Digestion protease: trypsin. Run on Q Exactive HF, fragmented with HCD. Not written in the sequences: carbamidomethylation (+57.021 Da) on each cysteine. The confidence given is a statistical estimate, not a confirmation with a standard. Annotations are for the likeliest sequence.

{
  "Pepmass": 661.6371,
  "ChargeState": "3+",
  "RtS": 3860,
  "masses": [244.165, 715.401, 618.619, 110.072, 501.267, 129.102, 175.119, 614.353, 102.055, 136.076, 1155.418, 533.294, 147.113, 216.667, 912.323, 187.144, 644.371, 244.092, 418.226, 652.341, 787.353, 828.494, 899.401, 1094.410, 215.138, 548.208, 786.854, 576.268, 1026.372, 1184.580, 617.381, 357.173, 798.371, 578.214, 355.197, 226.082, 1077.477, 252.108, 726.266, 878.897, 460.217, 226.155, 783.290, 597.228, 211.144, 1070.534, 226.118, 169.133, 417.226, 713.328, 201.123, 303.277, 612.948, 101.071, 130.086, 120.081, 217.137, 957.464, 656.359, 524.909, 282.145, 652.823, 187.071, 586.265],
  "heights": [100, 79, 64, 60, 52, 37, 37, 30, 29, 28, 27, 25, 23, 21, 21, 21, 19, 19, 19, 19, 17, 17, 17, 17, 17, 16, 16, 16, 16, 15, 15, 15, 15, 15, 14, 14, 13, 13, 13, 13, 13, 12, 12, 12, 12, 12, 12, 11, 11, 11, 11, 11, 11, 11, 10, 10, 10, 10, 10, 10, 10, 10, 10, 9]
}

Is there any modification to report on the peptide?
No, there is none to report.

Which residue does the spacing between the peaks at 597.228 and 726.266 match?
The difference is 129.038, which corresponds to glutamate (E), residue mass 129.043.

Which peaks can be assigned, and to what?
{"102.055": "immonium E", "110.072": "immonium H", "129.102": "y1-H2O", "130.086": "y1-NH3", "147.113": "y1", "226.082": "b4-NH3++", "226.155": "y2-H2O", "244.165": "y2", "355.197": "y3-H2O", "501.267": "y5", "578.214": "b10++", "597.228": "b5", "614.353": "y6", "715.401": "y7", "726.266": "b6", "783.290": "b7", "828.494": "y8", "912.323": "b8", "1026.372": "b9", "1155.418": "b10"}

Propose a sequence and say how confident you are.
SNHEEEGENEITIGAEPK
Conf.: firm, 99%

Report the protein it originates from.
Amphiphysin (AMPH, P49418), residues 549 to 566.

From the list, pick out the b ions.
b5, b6, b7, b8, b9 and b10.

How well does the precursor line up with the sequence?
Since the calculated m/z is 661.6361, the error works out to +1.5 ppm.

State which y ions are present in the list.
y1, y2, y5, y6, y7 and y8.